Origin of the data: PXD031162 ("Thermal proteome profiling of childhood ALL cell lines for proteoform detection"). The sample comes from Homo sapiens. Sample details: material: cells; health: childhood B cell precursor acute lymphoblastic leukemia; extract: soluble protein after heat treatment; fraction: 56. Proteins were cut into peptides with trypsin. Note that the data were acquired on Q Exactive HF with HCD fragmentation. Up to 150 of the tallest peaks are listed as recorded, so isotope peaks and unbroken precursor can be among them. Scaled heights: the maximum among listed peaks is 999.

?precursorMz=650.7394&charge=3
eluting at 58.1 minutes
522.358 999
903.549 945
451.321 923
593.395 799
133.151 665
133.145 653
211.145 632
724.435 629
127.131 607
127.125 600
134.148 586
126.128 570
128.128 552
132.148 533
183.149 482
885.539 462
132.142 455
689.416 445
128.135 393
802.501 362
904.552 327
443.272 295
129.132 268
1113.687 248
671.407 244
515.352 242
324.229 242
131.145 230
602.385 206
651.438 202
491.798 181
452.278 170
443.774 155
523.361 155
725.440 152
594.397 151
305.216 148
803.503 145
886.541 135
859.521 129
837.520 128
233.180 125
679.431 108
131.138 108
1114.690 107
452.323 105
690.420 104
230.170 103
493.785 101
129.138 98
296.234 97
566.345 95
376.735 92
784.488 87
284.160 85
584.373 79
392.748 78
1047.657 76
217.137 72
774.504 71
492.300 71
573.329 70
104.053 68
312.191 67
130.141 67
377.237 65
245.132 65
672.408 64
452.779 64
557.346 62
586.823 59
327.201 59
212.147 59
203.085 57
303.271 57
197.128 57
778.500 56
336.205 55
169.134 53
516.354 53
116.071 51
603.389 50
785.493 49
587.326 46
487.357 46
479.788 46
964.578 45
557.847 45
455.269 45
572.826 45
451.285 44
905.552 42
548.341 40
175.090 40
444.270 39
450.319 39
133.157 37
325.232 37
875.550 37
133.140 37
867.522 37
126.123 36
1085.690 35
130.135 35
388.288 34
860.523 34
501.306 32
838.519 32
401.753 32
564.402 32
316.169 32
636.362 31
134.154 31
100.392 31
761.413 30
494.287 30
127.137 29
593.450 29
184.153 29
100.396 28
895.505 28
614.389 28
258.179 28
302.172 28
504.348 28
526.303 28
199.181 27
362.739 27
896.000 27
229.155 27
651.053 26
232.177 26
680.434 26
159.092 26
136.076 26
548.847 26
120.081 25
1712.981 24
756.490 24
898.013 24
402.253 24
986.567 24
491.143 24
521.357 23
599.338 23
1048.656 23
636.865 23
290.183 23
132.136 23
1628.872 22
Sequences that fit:
1. [TMTpro]-PLSSLTPLIMAAK[TMTpro] - confident, 99%
PTMs: a TMTpro tag on the N-terminus and a TMTpro tag on K13 | Elemental formula: C77[13C]14H158N16[15N]4O23S | Calculated mass: 1949.1881 Da | Error: +4.3 ppm | Intensity explained: 81% | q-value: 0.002 | Neutral mass: 1949.196 Da
Peak assignments:
451.32	y1
522.36	y2
593.40	y3
724.44	y4
837.52	y5
1047.66	y7
515.35	b2
602.39	b3
689.42	b4
802.50	b5
903.55	b6
1113.69	b8
504.35	y2-H2O
566.35	y8-NH3++
584.37	b3-H2O
671.41	b4-H2O
784.49	b5-H2O
885.54	b6-H2O
487.36	a2
774.50	a5
875.55	a6
1085.69	a8
175.09	int(MA-CO)
183.15	int(PL-CO)
203.09	int(MA)
211.15	int(PL)
217.14	int(IM-CO)
245.13	int(IM)
284.16	int(SLT-H2O)
302.17	int(SLT)
312.19	int(LTP)
316.17	int(IMA)
324.23	int(PLI)
455.27	int(PLIM)
526.30	int(PLIMA)
104.05	M immonium
305.22	cleaved tag
126.12	reporter ion
126.13	reporter ion
127.13	reporter ion
127.13	reporter ion
127.14	reporter ion
128.13	reporter ion
128.14	reporter ion
129.13	reporter ion
129.14	reporter ion
130.14	reporter ion
130.14	reporter ion
131.14	reporter ion
131.15	reporter ion
132.14	reporter ion
132.14	reporter ion
132.15	reporter ion
133.14	reporter ion
133.15	reporter ion
133.15	reporter ion
133.16	reporter ion
134.15	reporter ion
134.15	reporter ion
184.15	int(PL-CO) M+1
212.15	int(PL) M+1
325.23	int(PLI) M+1
452.32	y1 M+1
516.35	b2 M+1
523.36	y2 M+1
594.40	y3 M+1
603.39	b3 M+1
672.41	b4-H2O M+1
690.42	b4 M+1
725.44	y4 M+1
785.49	b5-H2O M+1
803.50	b5 M+1
838.52	y5 M+1
886.54	b6-H2O M+1
904.55	b6 M+1
905.55	b6 M+2
1048.66	y7 M+1
1114.69	b8 M+1